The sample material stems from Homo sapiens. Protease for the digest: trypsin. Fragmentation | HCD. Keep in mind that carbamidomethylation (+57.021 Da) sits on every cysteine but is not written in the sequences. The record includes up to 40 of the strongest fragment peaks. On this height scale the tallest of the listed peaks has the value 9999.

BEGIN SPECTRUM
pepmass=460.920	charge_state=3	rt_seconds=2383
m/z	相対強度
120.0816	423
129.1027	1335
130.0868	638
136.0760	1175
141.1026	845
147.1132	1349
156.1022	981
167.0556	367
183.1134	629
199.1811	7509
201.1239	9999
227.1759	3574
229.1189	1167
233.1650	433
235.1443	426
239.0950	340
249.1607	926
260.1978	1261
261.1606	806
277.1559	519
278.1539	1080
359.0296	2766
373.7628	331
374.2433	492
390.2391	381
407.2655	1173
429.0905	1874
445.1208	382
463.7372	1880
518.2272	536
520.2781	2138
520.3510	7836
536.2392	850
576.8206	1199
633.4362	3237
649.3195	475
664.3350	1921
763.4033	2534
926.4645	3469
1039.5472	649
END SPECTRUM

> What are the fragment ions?
  147.1132 y1 +K
  278.1539 y2 +M
  536.2392 y4 +EE
  664.3350 y5 +K
  763.4033 y6 +V
  926.4645 y7 +Y
  463.7372 y7^2
  1039.5472 y8 +L
  520.2781 y8^2
  576.8206 y9^2 +I
  229.1189 b2 +DI
  129.1027 y1-18
  130.0868 y1-17
  518.2272 y4-18
  201.1239 a2
  199.1811 internal II-28
  227.1759 internal II
  249.1607 internal LY-28
  277.1559 internal LY
  390.2391 internal ILY
  136.0760 imm. Y

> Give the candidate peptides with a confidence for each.
DIILYVKEEMK
Reliability: firm
Could also be: -

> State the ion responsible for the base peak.
m/z 201.1239: a2, the first 2 residues (DI), charge 1+, minus CO.

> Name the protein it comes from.
eIF5-mimic protein 2 (BZW1, Q7L1Q6), residues 273 to 283.

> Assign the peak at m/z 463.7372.
The peak at m/z 463.7372 comes from y7^2, that is, the last 7 residues (YVKEEMK), charge 2+.

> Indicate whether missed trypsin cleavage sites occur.
missed=1; after K7.